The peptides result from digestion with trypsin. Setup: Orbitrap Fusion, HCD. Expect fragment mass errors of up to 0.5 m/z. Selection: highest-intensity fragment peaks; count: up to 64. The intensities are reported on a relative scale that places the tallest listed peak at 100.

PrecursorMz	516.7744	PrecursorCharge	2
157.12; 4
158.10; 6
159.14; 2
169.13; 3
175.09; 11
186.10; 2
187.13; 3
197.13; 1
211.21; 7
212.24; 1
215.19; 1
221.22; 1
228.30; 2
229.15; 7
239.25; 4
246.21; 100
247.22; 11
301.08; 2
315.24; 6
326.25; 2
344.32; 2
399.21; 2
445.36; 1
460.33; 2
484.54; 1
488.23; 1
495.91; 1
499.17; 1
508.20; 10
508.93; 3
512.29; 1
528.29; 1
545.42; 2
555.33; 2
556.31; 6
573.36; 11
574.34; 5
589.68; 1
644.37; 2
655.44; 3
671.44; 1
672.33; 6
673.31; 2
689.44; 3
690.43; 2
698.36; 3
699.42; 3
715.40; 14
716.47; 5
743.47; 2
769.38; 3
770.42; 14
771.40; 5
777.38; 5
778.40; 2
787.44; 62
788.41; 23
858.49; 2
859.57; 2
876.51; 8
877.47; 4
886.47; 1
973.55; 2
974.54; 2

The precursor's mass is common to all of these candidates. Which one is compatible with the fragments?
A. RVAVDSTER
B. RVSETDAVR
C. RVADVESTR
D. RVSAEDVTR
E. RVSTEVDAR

E fits best. Matched b and y ion counts: 5 for A, 8 for B, 6 for C, 5 for D and 11 for E.

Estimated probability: 99%
Annotation: 175.09 y1 +R; 246.21 y2 +A; 460.33 y4 +VD; 777.38 y7 +STE; 876.51 y8 +V; 573.36 b5; 787.44 b7 +VD; 157.12 y1-H2O; 158.10 y1-NH3; 229.15 y2-NH3; 239.25 b2-NH3; 556.31 b5-NH3; 655.44 b6-NH3; 769.38 b7-H2O; 770.42 b7-NH3; 315.24 a3; 545.42 a5; 574.34 b5 M+1; 771.40 b7-NH3 M+1; 778.40 y7 M+1; 788.41 b7 M+1; 877.47 y8 M+1